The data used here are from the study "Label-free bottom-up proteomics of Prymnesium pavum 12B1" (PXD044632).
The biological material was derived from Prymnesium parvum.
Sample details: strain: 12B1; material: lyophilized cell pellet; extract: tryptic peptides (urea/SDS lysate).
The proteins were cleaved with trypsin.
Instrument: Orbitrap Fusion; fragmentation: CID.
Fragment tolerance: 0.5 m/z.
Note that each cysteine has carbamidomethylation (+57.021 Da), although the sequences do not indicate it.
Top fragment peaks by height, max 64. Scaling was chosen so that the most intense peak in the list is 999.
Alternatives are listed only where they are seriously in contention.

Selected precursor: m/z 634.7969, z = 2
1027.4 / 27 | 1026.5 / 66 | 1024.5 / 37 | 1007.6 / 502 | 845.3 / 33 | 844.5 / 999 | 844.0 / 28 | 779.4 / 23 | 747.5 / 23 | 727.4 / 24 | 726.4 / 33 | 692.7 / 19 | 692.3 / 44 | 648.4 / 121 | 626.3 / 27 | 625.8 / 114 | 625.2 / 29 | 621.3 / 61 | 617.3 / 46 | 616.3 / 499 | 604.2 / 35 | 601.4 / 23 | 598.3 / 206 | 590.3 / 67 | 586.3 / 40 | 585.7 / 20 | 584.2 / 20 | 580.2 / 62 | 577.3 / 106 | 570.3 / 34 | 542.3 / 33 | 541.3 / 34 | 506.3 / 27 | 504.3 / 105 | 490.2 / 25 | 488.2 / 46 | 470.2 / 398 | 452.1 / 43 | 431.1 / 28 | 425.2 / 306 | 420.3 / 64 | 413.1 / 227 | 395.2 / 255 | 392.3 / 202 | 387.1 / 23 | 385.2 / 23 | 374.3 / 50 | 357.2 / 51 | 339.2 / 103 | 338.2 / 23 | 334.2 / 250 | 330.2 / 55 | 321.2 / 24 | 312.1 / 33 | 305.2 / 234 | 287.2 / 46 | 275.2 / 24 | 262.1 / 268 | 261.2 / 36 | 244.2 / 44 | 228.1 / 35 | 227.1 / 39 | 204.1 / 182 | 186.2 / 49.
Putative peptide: TCYPVASQNTK
ID confidence: 99%
Not ruled out: none in contention
Modifications: only the fixed ones
Formula: C53H85N15O19S
Precursor mass error: -5.9 ppm
Backbone bonds with an ion: 6 of 10
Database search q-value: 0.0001
Source protein: Peptidase M16C associated domain-containing protein (AB1Y20_010073, A0AB34K3E1)
Residues: 162-172
Species: Prymnesium parvum
Measured neutral mass: 1267.579 Da
Peaks accounted for: 244.2 = b2-H2O, 262.1 = b2, 374.3 = y7++, 425.2 = b3, 490.2 = y4, 504.3 = b4-H2O, 577.3 = y5, 621.3 = b5, 625.8 = precursor-H2O++, 648.4 = y6, 692.3 = b6, 747.5 = y7, 779.4 = b7, 844.5 = y8, 1007.6 = y9